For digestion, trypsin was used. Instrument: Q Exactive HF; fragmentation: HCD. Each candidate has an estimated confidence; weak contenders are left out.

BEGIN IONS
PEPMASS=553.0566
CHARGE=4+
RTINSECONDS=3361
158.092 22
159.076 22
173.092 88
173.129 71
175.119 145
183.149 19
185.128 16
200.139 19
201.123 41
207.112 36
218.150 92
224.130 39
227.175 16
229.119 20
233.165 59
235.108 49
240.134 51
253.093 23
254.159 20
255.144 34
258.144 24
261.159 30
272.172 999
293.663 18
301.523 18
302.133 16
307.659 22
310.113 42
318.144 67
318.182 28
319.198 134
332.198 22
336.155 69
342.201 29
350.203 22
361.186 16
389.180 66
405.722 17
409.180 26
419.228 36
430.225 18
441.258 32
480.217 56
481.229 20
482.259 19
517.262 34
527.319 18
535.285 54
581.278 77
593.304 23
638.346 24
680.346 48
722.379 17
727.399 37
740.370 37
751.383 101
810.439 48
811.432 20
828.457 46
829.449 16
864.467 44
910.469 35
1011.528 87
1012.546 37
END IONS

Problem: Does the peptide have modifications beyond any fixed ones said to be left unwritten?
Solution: Negative.

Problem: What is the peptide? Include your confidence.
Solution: TAEKSPLTVTGLFIAVGHDPR
Certainty: near certain, 99%
Not ruled out: none

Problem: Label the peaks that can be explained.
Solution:
m/z 175.119: y1
m/z 272.172: y2
m/z 581.278: y5
m/z 680.346: y6
m/z 751.383: y7
m/z 864.467: y8
m/z 1011.528: y9
m/z 173.092: b2
m/z 302.133: b3
m/z 430.225: b4
m/z 517.262: b5
m/z 307.659: b6++
m/z 727.399: b7
m/z 828.457: b8
m/z 158.092: y1-NH3
m/z 254.159: y2-H2O
m/z 255.144: y2-NH3
m/z 810.439: b8-H2O
m/z 405.722: b8-H2O++
m/z 159.076: internal-TG
m/z 173.129: internal-TV-CO
m/z 185.128: internal-IA
m/z 201.123: internal-TV
m/z 233.165: internal-LF-CO
m/z 240.134: internal-EK-H2O
m/z 253.093: internal-HD
m/z 258.144: internal-EK
m/z 261.159: internal-LF
m/z 310.113: internal-GHD
m/z 318.182: internal-GLF
m/z 332.198: internal-FIA
m/z 409.180: internal-VGHD
m/z 419.228: internal-TGLF